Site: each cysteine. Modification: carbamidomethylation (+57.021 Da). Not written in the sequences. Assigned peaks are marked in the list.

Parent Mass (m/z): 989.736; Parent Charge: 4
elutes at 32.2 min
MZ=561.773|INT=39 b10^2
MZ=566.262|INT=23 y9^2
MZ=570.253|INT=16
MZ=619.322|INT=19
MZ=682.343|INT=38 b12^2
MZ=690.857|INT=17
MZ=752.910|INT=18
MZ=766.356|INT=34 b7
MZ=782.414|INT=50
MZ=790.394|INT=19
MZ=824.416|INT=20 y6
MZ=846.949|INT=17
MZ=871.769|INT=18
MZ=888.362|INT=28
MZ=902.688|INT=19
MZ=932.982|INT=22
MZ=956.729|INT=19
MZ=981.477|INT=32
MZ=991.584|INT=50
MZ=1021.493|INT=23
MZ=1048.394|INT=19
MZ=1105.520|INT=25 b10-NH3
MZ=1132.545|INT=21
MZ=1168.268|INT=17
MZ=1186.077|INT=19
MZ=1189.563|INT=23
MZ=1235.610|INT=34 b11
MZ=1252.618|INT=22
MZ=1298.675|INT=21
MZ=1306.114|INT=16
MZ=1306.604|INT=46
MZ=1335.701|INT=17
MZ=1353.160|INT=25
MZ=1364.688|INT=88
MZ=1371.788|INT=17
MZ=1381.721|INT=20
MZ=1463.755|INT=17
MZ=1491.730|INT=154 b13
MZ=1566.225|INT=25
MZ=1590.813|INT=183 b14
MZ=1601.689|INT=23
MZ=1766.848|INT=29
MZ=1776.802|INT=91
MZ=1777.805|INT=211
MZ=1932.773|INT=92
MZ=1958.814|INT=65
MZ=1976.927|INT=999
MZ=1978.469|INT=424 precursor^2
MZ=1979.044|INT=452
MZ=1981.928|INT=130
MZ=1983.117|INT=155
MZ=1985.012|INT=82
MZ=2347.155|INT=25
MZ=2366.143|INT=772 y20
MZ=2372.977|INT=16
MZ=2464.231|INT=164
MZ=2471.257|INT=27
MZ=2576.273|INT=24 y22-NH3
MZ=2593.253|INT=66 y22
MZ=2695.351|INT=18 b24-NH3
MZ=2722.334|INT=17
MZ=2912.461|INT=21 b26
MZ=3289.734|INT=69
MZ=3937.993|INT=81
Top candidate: SGLFHSHLENLQQVPTSELHEQVTLSYGMFENKR (confidence 90%)
Molecular formula: C174H267N49O55S
Theoretical neutral mass: 3954.9323 Da
Share of listed intensity explained: 35%
Bond coverage: 9 of 33
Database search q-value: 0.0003
Protein match: Beta-1,3-N-acetylglucosaminyltransferase lunatic fringe (LFNG, Q8NES3)
Taxon: Homo sapiens
Measured neutral mass: 3954.915 Da
Residues whose order the peaks leave open: S1-H7, L8-N10, P15-L25, Y27-G28, M29-R34

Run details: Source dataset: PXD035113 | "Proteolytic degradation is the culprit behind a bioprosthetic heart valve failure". The sample is from Homo sapiens. The protease here was trypsin. Instrument for these spectra: maXis.